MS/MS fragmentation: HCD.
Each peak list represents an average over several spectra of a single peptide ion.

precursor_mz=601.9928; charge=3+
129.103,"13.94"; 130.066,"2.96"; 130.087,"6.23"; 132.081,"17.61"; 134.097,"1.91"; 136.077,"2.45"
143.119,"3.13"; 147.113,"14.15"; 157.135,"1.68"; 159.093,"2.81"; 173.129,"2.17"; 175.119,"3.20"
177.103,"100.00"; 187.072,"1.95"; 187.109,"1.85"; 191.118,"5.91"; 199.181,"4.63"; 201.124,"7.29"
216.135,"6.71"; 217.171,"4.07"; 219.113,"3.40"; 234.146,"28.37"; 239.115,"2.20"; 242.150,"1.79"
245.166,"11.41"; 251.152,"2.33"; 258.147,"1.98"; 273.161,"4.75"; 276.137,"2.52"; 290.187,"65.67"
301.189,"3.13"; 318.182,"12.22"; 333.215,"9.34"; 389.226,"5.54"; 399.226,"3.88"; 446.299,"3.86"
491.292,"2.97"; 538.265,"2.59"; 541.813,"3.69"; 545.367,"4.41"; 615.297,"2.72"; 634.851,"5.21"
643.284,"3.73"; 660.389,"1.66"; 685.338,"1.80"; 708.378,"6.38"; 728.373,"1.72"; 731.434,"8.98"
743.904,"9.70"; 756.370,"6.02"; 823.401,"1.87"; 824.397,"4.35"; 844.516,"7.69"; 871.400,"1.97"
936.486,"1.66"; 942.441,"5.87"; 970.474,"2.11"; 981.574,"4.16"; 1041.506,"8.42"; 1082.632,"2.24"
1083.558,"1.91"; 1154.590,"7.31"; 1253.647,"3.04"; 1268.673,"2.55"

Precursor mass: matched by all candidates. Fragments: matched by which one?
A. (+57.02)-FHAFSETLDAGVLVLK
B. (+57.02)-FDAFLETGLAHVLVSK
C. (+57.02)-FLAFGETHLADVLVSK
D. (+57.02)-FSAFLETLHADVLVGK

C - (+57.02)-FLAFGETHLADVLVSK. Totals of matched b and y ions: 1 for A, 5 for B, 19 for C and 1 for D.

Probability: 99%
Annotation:
129.103  y1-H2O
130.087  y1-NH3
147.113  y1
177.103  a1
187.072  int. GE
187.109  int. VS
191.118  int. AF-CO
216.135  y2-H2O
219.113  int. AF
234.146  y2
239.115  int. TH
251.152  int. HL
276.137  int. AFG
290.187  a2
318.182  b2
333.215  y3
389.226  b3
399.226  int. LADV
446.299  y4
491.292  y9(2+)
541.813  y10(2+)
545.367  y5
634.851  y12(2+)
660.389  y6
708.378  y13(2+)
731.434  y7
743.904  y14(2+)
823.401  b7
844.516  y8
942.441  b8-H2O
981.574  y9
1082.632  y10
1268.673  y12